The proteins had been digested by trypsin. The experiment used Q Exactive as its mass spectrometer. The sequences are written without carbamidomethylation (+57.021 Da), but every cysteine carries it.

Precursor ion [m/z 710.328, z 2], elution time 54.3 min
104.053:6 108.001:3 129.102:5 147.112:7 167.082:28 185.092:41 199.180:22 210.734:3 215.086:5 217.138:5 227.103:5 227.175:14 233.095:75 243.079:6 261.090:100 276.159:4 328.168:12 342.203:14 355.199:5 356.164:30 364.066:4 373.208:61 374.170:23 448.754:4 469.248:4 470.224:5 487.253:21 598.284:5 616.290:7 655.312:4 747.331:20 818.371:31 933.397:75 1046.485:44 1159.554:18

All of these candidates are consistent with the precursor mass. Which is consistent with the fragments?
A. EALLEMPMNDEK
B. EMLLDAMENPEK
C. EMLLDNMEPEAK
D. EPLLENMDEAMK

Answer: B

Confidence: secure, 99%
Ion assignments:
104.053  M immonium
129.102  y1-H2O
147.112  y1
199.180  int(LL-CO)
227.103  int(PE)
227.175  int(LL)
233.095  a2
243.079  b2-H2O
261.090  b2
276.159  y2
342.203  int(LLD)
355.199  y3-H2O
356.164  b3-H2O
373.208  y3
374.170  b3
469.248  b4-H2O
470.224  y4-NH3
487.253  b4
598.284  y5-H2O
616.290  y5
655.312  b6-H2O
747.331  y6
818.371  y7
933.397  b8
1046.485  y9
1159.554  y10